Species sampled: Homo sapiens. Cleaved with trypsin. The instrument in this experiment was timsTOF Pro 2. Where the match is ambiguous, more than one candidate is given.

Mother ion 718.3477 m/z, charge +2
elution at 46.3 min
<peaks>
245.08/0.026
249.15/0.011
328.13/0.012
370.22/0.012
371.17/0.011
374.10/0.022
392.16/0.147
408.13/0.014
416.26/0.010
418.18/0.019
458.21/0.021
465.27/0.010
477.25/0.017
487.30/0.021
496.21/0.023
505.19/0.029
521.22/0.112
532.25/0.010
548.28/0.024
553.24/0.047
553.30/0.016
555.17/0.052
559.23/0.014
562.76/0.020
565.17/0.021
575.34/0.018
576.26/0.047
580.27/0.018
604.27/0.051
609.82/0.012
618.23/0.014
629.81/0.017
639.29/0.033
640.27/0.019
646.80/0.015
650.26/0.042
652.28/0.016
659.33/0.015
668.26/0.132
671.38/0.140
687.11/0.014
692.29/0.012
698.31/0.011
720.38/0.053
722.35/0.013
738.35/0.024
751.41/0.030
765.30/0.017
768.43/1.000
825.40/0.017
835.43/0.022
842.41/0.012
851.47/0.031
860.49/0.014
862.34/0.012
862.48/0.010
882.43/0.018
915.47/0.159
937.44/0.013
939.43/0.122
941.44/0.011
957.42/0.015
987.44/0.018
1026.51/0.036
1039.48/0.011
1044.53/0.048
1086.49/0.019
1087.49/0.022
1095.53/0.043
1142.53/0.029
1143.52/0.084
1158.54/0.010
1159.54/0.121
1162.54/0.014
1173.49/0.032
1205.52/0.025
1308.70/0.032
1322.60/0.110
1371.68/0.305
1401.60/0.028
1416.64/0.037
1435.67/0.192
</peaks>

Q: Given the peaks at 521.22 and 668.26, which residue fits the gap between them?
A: A difference of 147.04 is observed; it matches methionine (M) with oxidation, residue mass 147.04.

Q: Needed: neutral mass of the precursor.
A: 1434.681 Da; that is (m/z − 1.00728) times 2.

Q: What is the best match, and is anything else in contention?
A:
1) LYDEM(ox)PPSALQR (confidence 99%)

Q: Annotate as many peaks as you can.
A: int(DE) (245.08), y3 (416.26), y4 (487.30), b4 (521.22), y10-64(2+) (548.28), int(YDEM(ox)) (555.17), y10(2+) (580.27), b5 (668.26), y6 (671.38), y7-17 (751.41), b6 (765.30), y7 (768.43), y8-64 (851.47), y8 (915.47), y9-18 (1026.51), y9 (1044.53), y10-17 (1142.53), y10 (1159.54), y11 (1322.60)

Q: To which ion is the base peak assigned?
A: Ion y7 is the peak at m/z 768.43: the last 7 residues (PPSALQR), charge 1+.

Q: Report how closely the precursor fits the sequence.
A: The calculated m/z comes out at 718.3479, for an error of -0.3 ppm.

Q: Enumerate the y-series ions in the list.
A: y3, y4, y6, y7, y8, y9, y10 and y11.